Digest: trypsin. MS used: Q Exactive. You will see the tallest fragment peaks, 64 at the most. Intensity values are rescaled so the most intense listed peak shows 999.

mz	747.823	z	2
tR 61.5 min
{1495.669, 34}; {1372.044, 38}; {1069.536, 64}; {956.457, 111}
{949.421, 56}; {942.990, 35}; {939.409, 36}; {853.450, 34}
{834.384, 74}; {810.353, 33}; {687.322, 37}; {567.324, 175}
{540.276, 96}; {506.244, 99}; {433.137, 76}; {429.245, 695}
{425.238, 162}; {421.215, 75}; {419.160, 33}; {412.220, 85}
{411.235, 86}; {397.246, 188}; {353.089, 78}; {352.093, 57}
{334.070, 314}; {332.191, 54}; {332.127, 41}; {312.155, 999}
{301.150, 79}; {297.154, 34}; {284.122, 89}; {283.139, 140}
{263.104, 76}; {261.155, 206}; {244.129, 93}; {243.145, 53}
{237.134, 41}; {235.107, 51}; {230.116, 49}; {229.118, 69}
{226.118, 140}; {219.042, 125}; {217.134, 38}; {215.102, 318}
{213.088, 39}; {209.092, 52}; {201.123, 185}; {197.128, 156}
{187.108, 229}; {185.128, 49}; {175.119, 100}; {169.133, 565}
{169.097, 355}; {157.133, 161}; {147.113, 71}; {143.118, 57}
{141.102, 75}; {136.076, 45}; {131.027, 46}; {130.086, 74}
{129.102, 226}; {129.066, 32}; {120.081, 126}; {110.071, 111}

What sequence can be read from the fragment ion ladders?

The precursor ion at m/z 747.823 carries charge 2+, so its neutral mass is 1493.631 Da.

From a start of water plus a proton (19.018), the y ions read from the C-terminal end:
y1 147.113: +128.095 = K
y2 261.155: +114.042 = N
y3 332.191: +71.036 = A
y4 429.245: +97.054 = P
y6 687.322: +258.077 = tentatively E + E
y7 834.384: +147.062 = F
y8 949.421: +115.037 = D
Interval from the last y ion to the full peptide (MH+): 545.22 = unidentified residues

b ions, from the N-terminus, starting at a proton (1.007):
b2 215.102: +214.095 = maybe D + V; order not shown
b4 433.137: +218.035 = maybe C + D; order not shown

b 433.137 plus y 949.421 differs from the neutral mass plus two protons by 113.09 = L/I

Partial sequence: {214.095}{218.035}LDF{258.077}PANK. Each L may be isoleucine.

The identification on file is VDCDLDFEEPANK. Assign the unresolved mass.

214.095 Da is VD, whose residues add up to 214.095.
218.035 Da is CD, whose residues add up to 218.036.
258.077 Da is EE, whose residues add up to 258.085.
The peptide's calculated mass is 1493.634 Da.

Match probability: 0.99
Marked peaks: 429.245 (y4), 215.102 (b2), 334.070 (internal DCD), 187.108 (a2), 129.102 (y1-18), 261.155 (y2), 283.139 (internal PAN), 120.081 (imm(F)), 540.276 (y5-18), 244.129 (y2-17), 411.235 (y4-18), 412.220 (y4-17), 433.137 (b4), 834.384 (y7), 130.086 (y1-17), 147.113 (y1), 949.421 (y8), 332.191 (y3), 243.145 (y2-18), 332.127 (internal CDL), 687.322 (y6)